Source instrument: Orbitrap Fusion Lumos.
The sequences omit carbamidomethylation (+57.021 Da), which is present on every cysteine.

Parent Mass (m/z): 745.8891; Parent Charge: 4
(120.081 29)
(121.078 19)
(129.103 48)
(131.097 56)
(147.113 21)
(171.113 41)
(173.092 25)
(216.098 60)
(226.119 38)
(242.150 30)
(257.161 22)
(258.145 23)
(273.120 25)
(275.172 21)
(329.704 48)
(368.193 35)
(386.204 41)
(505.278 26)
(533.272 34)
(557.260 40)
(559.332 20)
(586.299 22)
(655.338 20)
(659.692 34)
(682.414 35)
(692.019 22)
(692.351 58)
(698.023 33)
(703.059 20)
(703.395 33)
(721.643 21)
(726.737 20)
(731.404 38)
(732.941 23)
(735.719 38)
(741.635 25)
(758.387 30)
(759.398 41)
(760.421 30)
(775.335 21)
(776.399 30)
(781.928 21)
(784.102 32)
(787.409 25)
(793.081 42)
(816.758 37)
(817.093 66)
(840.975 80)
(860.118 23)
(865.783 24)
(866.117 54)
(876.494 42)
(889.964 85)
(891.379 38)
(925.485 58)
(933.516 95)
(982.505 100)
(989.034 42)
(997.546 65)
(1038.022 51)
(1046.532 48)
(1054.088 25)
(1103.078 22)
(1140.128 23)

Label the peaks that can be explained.
147.113: y1; 559.332: y5; 329.704: y6++; 731.404: y13++; 781.928: y14++; 889.964: y16++; 925.485: y17++; 982.505: y18++; 655.338: y18+++; 1046.532: y19++; 698.023: y19+++; 1103.078: y20++; 735.719: y20+++; 759.398: y21+++; 793.081: y22+++; 816.758: y23+++; 865.783: y24+++; 171.113: b2; 258.145: b3; 386.204: b4; 533.272: b5; 776.399: b8; 129.103: y1-H2O; 682.414: y13-H3PO4++; 732.941: y14-H3PO4++; 840.975: y16-H3PO4++; 876.494: y17-H3PO4++; 933.516: y18-H3PO4++; 997.546: y19-H3PO4++; 1038.022: y19-NH3++; 1054.088: y20-H3PO4++; 1140.128: y22-H3PO4++; 368.193: b4-H2O; 586.299: b6-H2O; 758.387: b8-H2O; 505.278: a5; 741.635: precursor-NH3++++; 173.092: AT internal; 216.098: SQ internal; 242.150: IQ internal; 273.120: GSQ internal; 120.081: immonium F; 817.093: y23+++ 13C; 866.117: y24+++ 13C

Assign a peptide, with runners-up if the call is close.
LGSQFATAIQNASETPKVQVAT(+79.97)VRGQAK
Conf.: strong, 90%
Not ruled out: LGSQFATAIQNASET(+79.97)PKVQVATVRGQAK [very weak, 5%]
Positional isomers that this scan does not fully resolve.

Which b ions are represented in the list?
b2, b3, b4, b5 and b8.

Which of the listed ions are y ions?
y1, y5, y6, y13, y14, y16, y17, y18, y19, y20, y21, y22, y23 and y24.

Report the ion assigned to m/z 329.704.
m/z: 329.704 | Ion: y6++ | Description: the last 6 residues (VRGQAK), charge 2+